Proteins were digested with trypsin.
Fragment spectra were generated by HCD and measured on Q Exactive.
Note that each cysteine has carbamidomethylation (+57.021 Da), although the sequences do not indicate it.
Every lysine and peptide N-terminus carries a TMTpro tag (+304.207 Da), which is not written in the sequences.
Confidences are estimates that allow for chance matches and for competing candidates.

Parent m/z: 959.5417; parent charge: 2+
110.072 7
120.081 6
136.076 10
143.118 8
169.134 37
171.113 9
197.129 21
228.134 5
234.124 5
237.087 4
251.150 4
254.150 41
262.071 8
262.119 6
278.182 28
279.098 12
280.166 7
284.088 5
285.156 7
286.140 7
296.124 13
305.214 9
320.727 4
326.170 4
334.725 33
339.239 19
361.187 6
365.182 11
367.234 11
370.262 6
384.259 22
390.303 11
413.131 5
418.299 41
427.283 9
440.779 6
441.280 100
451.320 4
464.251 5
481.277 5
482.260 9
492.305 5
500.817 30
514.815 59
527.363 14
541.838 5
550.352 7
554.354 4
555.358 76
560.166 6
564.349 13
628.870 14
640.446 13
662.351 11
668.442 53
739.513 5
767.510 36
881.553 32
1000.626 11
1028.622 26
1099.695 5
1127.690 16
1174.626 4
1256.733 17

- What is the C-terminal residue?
  The residue is tyrosine (Y).

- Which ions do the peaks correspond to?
  * 110.072 = imm H
* 120.081 = imm F
* 136.076 = imm Y
* 143.118 = int(GL-CO)
* 169.134 = int(PV-CO)
* 171.113 = int(GL)
* 197.129 = int(PV)
* 228.134 = int(LN)
* 234.124 = int(NF-CO)
* 251.150 = int(HL)
* 254.150 = int(PVG)
* 262.119 = int(NF)
* 279.098 = y2-NH3
* 285.156 = int(GLN)
* 296.124 = y2
* 305.214 = intact tag
* 326.170 = int(VEP)
* 361.187 = int(VNF)
* 367.234 = int(PVGL)
* 390.303 = a1
* 418.299 = b1
* 481.277 = int(PVGLN)
* 527.363 = a2
* 555.358 = b2
* 564.349 = b7^2
* 628.870 = b8^2
* 640.446 = a3
* 662.351 = y6
* 668.442 = b3
* 739.513 = a4
* 767.510 = b4
* 881.553 = b5
* 1000.626 = a6
* 1028.622 = b6
* 1099.695 = a7
* 1127.690 = b7
* 1256.733 = b8

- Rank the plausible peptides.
  LHLVNFVEPVGLNY (99%)